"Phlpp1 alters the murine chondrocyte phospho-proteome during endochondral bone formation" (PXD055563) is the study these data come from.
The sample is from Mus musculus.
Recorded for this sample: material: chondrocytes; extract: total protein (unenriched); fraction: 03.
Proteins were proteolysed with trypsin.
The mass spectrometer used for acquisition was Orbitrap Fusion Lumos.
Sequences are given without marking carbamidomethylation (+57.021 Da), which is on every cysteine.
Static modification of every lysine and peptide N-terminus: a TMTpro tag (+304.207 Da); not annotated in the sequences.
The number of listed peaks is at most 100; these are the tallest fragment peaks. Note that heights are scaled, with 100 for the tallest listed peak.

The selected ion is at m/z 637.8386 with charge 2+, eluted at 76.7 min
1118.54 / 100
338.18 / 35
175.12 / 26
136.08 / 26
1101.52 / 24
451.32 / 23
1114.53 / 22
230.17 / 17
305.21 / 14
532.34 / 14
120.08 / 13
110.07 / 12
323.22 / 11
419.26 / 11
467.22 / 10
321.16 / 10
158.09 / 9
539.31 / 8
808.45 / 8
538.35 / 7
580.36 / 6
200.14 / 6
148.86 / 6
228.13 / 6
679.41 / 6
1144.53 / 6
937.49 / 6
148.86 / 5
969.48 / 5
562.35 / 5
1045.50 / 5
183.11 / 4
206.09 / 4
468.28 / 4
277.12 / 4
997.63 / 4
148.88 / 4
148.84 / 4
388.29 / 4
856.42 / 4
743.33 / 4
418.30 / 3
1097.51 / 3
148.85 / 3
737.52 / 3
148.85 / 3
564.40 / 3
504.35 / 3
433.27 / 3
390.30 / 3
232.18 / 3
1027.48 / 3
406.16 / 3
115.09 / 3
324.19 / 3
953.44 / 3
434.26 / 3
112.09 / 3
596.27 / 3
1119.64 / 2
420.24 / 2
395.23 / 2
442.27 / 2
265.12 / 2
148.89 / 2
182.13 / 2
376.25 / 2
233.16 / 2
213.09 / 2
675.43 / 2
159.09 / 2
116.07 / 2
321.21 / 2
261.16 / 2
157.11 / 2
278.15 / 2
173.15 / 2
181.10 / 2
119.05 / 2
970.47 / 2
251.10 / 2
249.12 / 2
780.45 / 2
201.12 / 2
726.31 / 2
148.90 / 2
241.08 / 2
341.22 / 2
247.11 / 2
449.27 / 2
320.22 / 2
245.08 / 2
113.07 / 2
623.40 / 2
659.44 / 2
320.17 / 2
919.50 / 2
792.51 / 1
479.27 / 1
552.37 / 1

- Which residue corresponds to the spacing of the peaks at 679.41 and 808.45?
  Observed difference: 129.04. Matching residue: glutamate (E). Residue mass: 129.04.

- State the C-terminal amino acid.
  R = arginine.

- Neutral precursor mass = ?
  1273.663 Da, where the mass equals 2 times (m/z − 1.00728).

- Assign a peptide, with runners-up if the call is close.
  - NLFEEYR 99%

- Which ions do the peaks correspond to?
  m/z 175.12: y1
m/z 338.18: y2
m/z 467.22: y3
m/z 596.27: y4
m/z 743.33: y5
m/z 856.42: y6
m/z 419.26: b1
m/z 532.34: b2
m/z 679.41: b3
m/z 808.45: b4
m/z 937.49: b5
m/z 157.11: y1-H2O
m/z 158.09: y1-NH3
m/z 320.17: y2-H2O
m/z 321.16: y2-NH3
m/z 726.31: y5-NH3
m/z 504.35: a2
m/z 780.45: a4
m/z 406.16: internal FEE
m/z 112.09: imm. R-NH3
m/z 120.08: imm. F
m/z 136.08: imm. Y
m/z 305.21: cleaved tag

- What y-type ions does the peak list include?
  y1, y2, y3, y4, y5 and y6.

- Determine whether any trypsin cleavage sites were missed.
  None present.

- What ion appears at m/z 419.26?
  The annotation at m/z 419.26 is b1, which stands for the first residue (N), charge 1+.